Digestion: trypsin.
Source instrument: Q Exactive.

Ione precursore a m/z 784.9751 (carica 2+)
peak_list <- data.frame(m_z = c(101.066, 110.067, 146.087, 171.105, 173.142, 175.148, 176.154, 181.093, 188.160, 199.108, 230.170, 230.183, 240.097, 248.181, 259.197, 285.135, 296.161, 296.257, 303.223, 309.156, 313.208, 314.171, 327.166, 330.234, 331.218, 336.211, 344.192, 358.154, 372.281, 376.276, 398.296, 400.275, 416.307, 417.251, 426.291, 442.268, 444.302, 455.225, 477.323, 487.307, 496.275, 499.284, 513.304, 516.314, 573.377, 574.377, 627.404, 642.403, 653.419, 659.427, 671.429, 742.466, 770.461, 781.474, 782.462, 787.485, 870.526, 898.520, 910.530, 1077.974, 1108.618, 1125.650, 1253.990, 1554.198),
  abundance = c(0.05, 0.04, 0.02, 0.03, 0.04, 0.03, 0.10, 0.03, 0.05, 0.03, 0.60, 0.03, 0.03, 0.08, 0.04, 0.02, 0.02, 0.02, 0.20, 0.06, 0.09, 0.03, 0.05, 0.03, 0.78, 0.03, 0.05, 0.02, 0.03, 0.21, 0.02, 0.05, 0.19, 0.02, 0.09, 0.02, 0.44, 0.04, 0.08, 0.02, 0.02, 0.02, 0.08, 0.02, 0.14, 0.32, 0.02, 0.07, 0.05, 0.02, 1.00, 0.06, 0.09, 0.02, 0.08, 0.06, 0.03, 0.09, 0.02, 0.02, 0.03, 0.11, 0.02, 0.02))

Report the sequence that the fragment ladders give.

In neutral form, the 2+ precursor at m/z 784.9751 has a mass of 1567.936 Da.

The y series is read from the C-terminus and starts from water plus a proton (19.018):
y1 376.276: +357.258 = K(+229.16)
y2 477.323: +101.047 = T
y3 574.377: +97.054 = P
y4 671.429: +97.052 = P
y ion 1125.650: +454.221 = an open gap
Remaining mass between the last y ion and MH+: 443.29 = possibly L/I + T, after taking off the terminal +229.16 (order not shown)

b series | from N-terminus | start H+ (1.007):
b1 331.218: +330.211 = T with the terminal +229.16
b2 444.302: +113.084 = L/I
b4 642.403: +198.101 = possibly P + T (order not shown)
b5 770.461: +128.058 = Q
b6 898.520: +128.059 = Q

From these steps alone: [TMT6plex]-TL[gap 198.101]QQPPTK[TMT6plex]. Any L could be I.

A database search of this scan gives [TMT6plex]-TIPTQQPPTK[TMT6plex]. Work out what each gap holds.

198.101: PT, 198.100 by calculation
Its calculated mass is 1567.934 Da, and the precursor gives 1567.936.

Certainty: 99%
Interpreted peaks: {"y1 +K[TMT6plex]": 376.276, "y2 +T": 477.323, "y3 +P": 574.377, "y4 +P": 671.429, "y8": 1125.650, "b1 +[TMT6plex]-T": 331.218, "b2 +I": 444.302, "b4 +PT": 642.403, "b5 +Q": 770.461, "b6 +Q": 898.520, "y4-H2O": 653.419, "y5-H2O": 781.474, "y5-NH3": 782.462, "y8-NH3": 1108.618, "b2-H2O": 426.291, "a1": 303.223, "a2": 416.307, "a5": 742.466, "a6": 870.526, "internal-PT": 199.108, "internal-PPT": 296.161, "internal-PTQ-H2O": 309.156, "internal-PTQ": 327.166, "internal-PTQQ": 455.225, "cleaved tag": 230.170}